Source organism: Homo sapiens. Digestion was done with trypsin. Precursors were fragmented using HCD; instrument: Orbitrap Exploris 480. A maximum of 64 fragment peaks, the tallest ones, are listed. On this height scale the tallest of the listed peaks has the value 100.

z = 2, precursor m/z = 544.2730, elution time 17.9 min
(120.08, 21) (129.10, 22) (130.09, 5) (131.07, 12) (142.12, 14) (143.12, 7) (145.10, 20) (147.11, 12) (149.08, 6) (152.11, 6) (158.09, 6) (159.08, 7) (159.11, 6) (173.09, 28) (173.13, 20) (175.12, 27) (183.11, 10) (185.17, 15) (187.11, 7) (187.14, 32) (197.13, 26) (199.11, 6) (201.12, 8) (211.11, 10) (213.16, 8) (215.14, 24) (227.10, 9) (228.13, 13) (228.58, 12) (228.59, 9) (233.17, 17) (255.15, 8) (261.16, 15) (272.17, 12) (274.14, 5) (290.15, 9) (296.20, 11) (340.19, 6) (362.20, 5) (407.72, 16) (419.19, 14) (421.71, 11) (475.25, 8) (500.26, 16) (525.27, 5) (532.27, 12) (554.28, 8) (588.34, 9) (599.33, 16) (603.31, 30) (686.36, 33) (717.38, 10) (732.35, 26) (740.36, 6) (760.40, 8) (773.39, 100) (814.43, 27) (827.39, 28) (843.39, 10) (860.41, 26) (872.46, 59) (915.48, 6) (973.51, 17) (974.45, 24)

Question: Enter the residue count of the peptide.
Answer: 9 amino acid residues.

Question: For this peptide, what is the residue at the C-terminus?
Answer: R, arginine.

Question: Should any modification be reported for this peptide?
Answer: Negative.

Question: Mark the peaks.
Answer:
y1	175.12
y2	290.15
y3	419.19
y4	532.27
y5	603.31
y6	732.35
y7	860.41
y8	974.45
b2	228.13
y1-NH3	158.09
y7-NH3	843.39
y7-H2O^2	421.71
b2-NH3	211.11

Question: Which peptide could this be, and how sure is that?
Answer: LNQEALEDR
Confidence: secure, 99%

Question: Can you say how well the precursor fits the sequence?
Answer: The calculated value is m/z 544.2726, and the resulting error is +0.8 ppm.

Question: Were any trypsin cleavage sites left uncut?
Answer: None present.

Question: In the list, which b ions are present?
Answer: b2.

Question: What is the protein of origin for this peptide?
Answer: M-phase phosphoprotein 9 (MPHOSPH9, Q99550), residues 1148 to 1156.